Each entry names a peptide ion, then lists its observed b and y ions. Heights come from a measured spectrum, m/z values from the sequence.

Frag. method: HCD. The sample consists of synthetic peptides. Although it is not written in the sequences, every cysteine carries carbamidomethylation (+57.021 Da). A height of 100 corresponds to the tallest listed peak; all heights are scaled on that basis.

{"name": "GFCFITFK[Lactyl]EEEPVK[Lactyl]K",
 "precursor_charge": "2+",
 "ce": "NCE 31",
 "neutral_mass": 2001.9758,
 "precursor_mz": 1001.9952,
 "msms": [[147.113, 21, "y1+"], [205.097, 14, "b2+"], [347.229, 34, "y2+"], [365.128, 20, "b3+"], [446.297, 4, "y3+"], [512.196, 4, "b4+"], [543.350, 100, "y4+"], [625.280, 2, "b5+"], [639.335, 1, "y9++"], [672.393, 18, "y5+"], [689.859, 1, "y10++"], [726.328, 3, "b6+"], [746.401, 1, "y11++"], [801.435, 17, "y6+"], [819.935, 1, "y12++"], [928.942, 1, "b14++"], [930.478, 33, "y7+"], [1130.594, 37, "y8+"], [1277.662, 37, "y9+"], [1378.710, 59, "y10+"], [1491.794, 18, "y11+"], [1638.863, 7, "y12+"], [1856.878, 1, "b14+"]]}

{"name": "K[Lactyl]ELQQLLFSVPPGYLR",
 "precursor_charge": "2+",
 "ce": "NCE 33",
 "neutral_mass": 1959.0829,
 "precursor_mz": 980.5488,
 "msms": [[175.119, 9, "y1+"], [288.203, 2, "y2+"], [330.166, 100, "b2+"], [443.250, 83, "b3+"], [605.341, 1, "y5+"], [702.393, 12, "y6+"], [888.494, 3, "y8+"], [1035.562, 5, "y9+"], [1148.646, 5, "y10+"], [1261.730, 3, "y11+"], [1389.789, 2, "y12+"], [1517.848, 12, "y13+"], [1630.932, 7, "y14+"]]}

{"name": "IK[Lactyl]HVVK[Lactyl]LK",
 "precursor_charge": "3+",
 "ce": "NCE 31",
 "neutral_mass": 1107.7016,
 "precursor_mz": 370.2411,
 "msms": [[147.113, 73, "y1+"], [226.137, 7, "b3++"], [260.197, 18, "y2+"], [275.671, 1, "b4++"], [280.194, 6, "y4++"], [314.207, 15, "b2+"], [329.729, 5, "y5++"], [398.258, 18, "y6++"], [425.263, 42, "b6++"], [451.266, 54, "b3+"], [460.313, 71, "y3+"], [498.316, 100, "y7++"], [550.335, 15, "b4+"], [559.381, 31, "y4+"], [649.403, 3, "b5+"], [658.450, 21, "y5+"], [795.509, 9, "y6+"], [849.519, 11, "b6+"]]}

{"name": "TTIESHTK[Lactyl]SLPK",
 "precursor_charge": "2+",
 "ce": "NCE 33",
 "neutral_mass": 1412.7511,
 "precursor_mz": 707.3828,
 "msms": [[147.113, 43, "y1+"], [203.103, 32, "b2+"], [244.166, 100, "y2+"], [606.335, 15, "y10++"], [656.859, 11, "y11++"], [669.320, 13, "b6+"], [745.445, 23, "y6+"], [882.504, 20, "y7+"], [969.536, 30, "y8+"], [1057.516, 12, "b9+"], [1098.579, 35, "y9+"], [1170.600, 11, "b10+"], [1211.663, 14, "y10+"]]}

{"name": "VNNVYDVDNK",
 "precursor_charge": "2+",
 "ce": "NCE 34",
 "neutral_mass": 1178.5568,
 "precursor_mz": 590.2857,
 "msms": [[147.113, 51, "y1+"], [214.119, 68, "b2+"], [261.156, 52, "y2+"], [328.162, 64, "b3+"], [376.183, 36, "y3+"], [377.174, 13, "y6++"], [427.230, 8, "b4+"], [475.251, 40, "y4+"], [590.293, 60, "b5+"], [705.320, 4, "b6+"], [753.341, 100, "y6+"], [852.410, 30, "y7+"], [966.453, 30, "y8+"], [1080.496, 14, "y9+"]]}

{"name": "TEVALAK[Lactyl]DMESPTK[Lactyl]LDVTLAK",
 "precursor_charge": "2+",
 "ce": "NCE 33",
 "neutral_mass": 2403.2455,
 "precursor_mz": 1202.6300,
 "msms": [[147.113, 31, "y1+"], [218.150, 28, "y2+"], [231.098, 76, "b2+"], [330.166, 100, "b3+"], [401.203, 83, "b4+"], [432.282, 57, "y4+"], [514.287, 37, "b5+"], [646.377, 60, "y6+"], [759.461, 33, "y7+"], [1157.678, 76, "y10+"], [1244.710, 67, "y11+"], [1373.752, 36, "y12+"], [1619.820, 64, "y14+"], [1819.936, 41, "y15+"]]}

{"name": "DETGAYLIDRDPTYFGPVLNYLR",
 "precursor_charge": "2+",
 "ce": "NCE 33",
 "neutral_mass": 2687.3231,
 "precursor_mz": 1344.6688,
 "msms": [[175.119, 28, "y1+"], [245.077, 4, "b2+"], [288.203, 7, "y2+"], [346.124, 1, "b3+"], [403.146, 4, "b4+"], [451.266, 4, "y3+"], [474.183, 9, "b5+"], [565.309, 6, "y4+"], [637.246, 8, "b6+"], [678.393, 4, "y5+"], [750.330, 6, "b7+"], [855.952, 93, "y14++"], [863.415, 2, "b8+"], [874.515, 6, "y7+"], [913.465, 2, "y15++"], [931.536, 14, "y8+"], [970.007, 1, "y16++"], [1026.549, 4, "y17++"], [1078.604, 10, "y9+"], [1108.081, 2, "y18++"], [1134.543, 15, "b10+"], [1143.599, 2, "y19++"], [1172.110, 2, "y20++"], [1222.634, 21, "y21++"], [1241.668, 7, "y10+"], [1249.570, 75, "b11+"], [1287.155, 43, "y22++"], [1342.715, 4, "y11+"], [1439.768, 100, "y12+"], [1447.670, 2, "b13+"], [1554.795, 7, "y13+"], [1610.733, 4, "b14+"], [1710.896, 1, "y14+"], [1757.802, 6, "b15+"], [1814.823, 4, "b16+"]]}

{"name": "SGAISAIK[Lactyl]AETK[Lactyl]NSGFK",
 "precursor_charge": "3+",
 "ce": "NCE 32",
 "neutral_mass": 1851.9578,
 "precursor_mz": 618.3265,
 "msms": [[145.061, 35, "b2+"], [147.113, 71, "y1+"], [176.105, 5, "y3++"], [216.098, 82, "b3+"], [294.181, 16, "y2+"], [329.182, 38, "b4+"], [376.701, 9, "y6++"], [400.729, 3, "b8++"], [416.214, 17, "b5+"], [438.235, 22, "y4+"], [487.251, 30, "b6+"], [552.278, 38, "y5+"], [600.335, 55, "b7+"], [627.322, 32, "y10++"], [752.394, 19, "y6+"], [780.399, 18, "b15++"], [853.441, 72, "y7+"], [871.488, 16, "b9+"], [982.484, 40, "y8+"], [1053.521, 100, "y9+"], [1101.579, 10, "b11+"], [1253.637, 25, "y10+"]]}

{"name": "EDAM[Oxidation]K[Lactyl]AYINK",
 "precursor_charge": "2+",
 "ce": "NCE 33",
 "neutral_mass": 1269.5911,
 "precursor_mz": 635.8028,
 "msms": [[147.113, 29, "y1+"], [245.077, 24, "b2+"], [261.156, 100, "y2+"], [316.114, 12, "b3+"], [374.240, 39, "y3+"], [404.732, 2, "y6++"], [463.149, 5, "b4+"], [478.250, 11, "y7++"], [513.768, 4, "y8++"], [537.303, 54, "y4+"], [608.340, 61, "y5+"], [663.265, 3, "b5+"], [734.303, 7, "b6+"], [808.456, 55, "y6+"], [897.366, 3, "b7+"], [955.492, 13, "y7+"], [1026.529, 10, "y8+"], [1141.556, 1, "y9+"]]}

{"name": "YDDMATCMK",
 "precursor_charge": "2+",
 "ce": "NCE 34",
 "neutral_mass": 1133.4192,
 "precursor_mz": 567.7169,
 "msms": [[147.113, 16, "y1+"], [278.153, 25, "y2+"], [279.098, 44, "b2+"], [394.124, 78, "b3+"], [438.184, 60, "y3+"], [486.185, 2, "y8++"], [539.232, 66, "y4+"], [610.269, 82, "y5+"], [741.309, 46, "y6+"], [856.336, 100, "y7+"], [971.363, 87, "y8+"]]}

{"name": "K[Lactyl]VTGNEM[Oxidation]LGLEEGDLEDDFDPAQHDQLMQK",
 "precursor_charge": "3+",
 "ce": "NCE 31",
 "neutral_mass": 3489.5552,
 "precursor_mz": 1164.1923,
 "msms": [[147.113, 29, "y1+"], [201.123, 14, "b3++"], [275.171, 12, "y2+"], [300.192, 49, "b2+"], [401.239, 31, "b3+"], [406.212, 33, "y3+"], [458.261, 13, "b4+"], [509.747, 13, "b9++"], [519.296, 8, "y4+"], [549.772, 8, "y9++"], [598.298, 100, "y10++"], [647.354, 14, "y5+"], [655.812, 21, "y11++"], [729.346, 10, "y12++"], [762.381, 54, "y6+"], [786.859, 5, "y13++"], [848.382, 9, "b7+"], [899.440, 10, "y7+"], [961.466, 21, "b8+"], [965.436, 17, "y16++"], [1018.487, 13, "b9+"], [1027.499, 13, "y8+"], [1051.460, 39, "y18++"], [1090.981, 16, "b19++"], [1098.536, 11, "y9+"], [1115.981, 4, "y19++"], [1131.571, 3, "b10+"], [1180.503, 16, "y20++"], [1195.589, 54, "y10+"], [1232.539, 6, "b22++"], [1237.045, 15, "y21++"], [1265.556, 65, "y22++"], [1310.616, 13, "y11+"], [1322.098, 20, "y23++"], [1395.615, 16, "y24++"], [1457.684, 2, "y12+"], [1460.137, 16, "y25++"], [1517.158, 34, "y26++"], [1545.669, 9, "y27++"], [1596.193, 16, "y28++"], [1608.703, 2, "b28++"], [1672.732, 3, "b29++"], [1816.781, 5, "y15+"], [1929.865, 8, "y16+"]]}